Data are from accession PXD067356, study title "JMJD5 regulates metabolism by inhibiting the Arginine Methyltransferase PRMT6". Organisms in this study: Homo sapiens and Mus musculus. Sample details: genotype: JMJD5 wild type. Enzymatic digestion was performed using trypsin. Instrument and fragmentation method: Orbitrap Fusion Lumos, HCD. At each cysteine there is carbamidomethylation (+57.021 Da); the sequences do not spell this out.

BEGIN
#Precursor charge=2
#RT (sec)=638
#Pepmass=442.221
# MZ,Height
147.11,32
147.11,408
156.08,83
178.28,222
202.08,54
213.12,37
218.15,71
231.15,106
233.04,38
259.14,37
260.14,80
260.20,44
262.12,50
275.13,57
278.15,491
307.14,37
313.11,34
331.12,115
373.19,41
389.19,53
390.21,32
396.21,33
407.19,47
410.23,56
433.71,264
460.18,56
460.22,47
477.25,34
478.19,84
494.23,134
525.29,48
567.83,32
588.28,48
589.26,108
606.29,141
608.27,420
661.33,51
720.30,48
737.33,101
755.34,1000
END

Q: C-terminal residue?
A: Lysine, symbol K.

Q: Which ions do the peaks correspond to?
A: 147.11 -> y1; 202.08 -> NS internal; 259.14 -> b2-NH3; 260.14 -> y2-H2O; 262.12 -> FN internal; 278.15 -> y2; 313.11 -> NSE-H2O internal; 331.12 -> NSE internal; 373.19 -> b3-NH3; 389.19 -> y3-H2O; 390.21 -> b3; 407.19 -> y3; 433.71 -> parent-NH3²⁺; 460.22 -> b4-NH3; 477.25 -> b4; 478.19 -> FNSE internal; 494.23 -> y4; 588.28 -> b5-H2O; 589.26 -> b5-NH3; 606.29 -> b5; 608.27 -> y5; 720.30 -> b6-NH3; 737.33 -> b6; 755.34 -> y6

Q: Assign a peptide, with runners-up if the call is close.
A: KFNSEMK, 99%

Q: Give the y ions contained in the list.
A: y1, y2, y3, y4, y5 and y6.